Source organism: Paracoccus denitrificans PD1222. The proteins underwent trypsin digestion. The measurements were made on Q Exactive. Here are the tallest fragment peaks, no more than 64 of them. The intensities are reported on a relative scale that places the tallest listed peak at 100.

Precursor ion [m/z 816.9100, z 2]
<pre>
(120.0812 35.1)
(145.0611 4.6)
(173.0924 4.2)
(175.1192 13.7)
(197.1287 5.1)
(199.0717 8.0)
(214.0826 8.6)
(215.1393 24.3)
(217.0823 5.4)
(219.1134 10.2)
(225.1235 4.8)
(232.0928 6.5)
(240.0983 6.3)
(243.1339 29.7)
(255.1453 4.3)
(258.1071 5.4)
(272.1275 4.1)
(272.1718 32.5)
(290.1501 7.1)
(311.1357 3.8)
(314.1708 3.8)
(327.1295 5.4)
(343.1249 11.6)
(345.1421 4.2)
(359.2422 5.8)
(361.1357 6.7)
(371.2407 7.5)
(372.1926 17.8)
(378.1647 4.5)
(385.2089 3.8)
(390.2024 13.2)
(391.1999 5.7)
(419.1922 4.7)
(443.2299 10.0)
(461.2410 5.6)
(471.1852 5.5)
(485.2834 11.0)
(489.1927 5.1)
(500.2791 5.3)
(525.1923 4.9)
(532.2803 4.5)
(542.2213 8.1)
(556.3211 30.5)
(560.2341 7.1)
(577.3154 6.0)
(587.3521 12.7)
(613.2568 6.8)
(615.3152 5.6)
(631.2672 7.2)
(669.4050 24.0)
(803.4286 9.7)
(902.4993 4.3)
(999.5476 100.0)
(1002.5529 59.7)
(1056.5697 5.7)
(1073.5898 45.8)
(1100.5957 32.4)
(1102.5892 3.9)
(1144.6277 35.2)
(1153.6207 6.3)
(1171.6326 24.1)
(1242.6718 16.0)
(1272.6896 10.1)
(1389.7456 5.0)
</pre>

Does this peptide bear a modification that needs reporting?
No reportable modification.

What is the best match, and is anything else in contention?
SGSEQAAWFIANVPR [firm, 99%]

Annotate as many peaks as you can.
120.0812 (imm(F)), 145.0611 (b2), 175.1192 (y1), 197.1287 (internal VP), 199.0717 (internal SE-H2O), 214.0826 (b3-H2O), 217.0823 (internal SE), 232.0928 (b3), 240.0983 (internal EQ-H2O), 255.1453 (y2-NH3), 258.1071 (internal EQ), 272.1718 (y2), 327.1295 (internal SEQ-H2O), 343.1249 (b4-H2O), 345.1421 (internal SEQ), 361.1357 (b4), 371.2407 (y3), 471.1852 (b5-H2O), 485.2834 (y4), 489.1927 (b5), 542.2213 (b6-H2O), 556.3211 (y5), 560.2341 (b6), 613.2568 (b7-H2O), 631.2672 (b7), 669.4050 (y6), 1002.5529 (y8), 1056.5697 (y9-NH3), 1073.5898 (y9), 1144.6277 (y10), 1272.6896 (y11)
Likely also present: ELFAATPVTDVEAIR, 2+, precursor 816.44. Ions: 243.1339 (b2), 359.2422 (y3), 390.2024 (b3), 461.2410 (b4), 532.2803 (b5), 587.3521 (y5), 803.4286 (y7), 902.4993 (y8), 999.5476 (y9), 1100.5957 (y10), 1171.6326 (y11), 1242.6718 (y12), 1389.7456 (y13)